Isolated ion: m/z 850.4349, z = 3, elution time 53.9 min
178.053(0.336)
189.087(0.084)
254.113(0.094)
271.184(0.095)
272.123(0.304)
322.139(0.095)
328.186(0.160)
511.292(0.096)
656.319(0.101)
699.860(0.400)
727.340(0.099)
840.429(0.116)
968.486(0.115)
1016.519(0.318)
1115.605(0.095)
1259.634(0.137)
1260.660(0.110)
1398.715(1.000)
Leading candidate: TSTYGLTNVTLPYAVQLAEHGWK [highly likely, 90%]
Mods: none
Theoretical neutral mass: 2548.2962 Da
Share of listed intensity explained: 62%
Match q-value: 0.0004
Organism: Amycolatopsis mediterranei
Measured neutral mass: 2548.283 Da
Peak identities: b_2 at 189.087 | b_3-H2O at 272.123 | internal-TYG at 322.139 | y_5 at 656.319 | y_12^2+ at 699.860 | y_6 at 727.340 | y_7 at 840.429 | y_8 at 968.486 | y_12 at 1398.715

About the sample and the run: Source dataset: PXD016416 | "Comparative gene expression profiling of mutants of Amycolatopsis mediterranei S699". The sample under study is from Amycolatopsis mediterranei S699. Experimental condition: material: cells. Digested with trypsin. MS used: Q Exactive.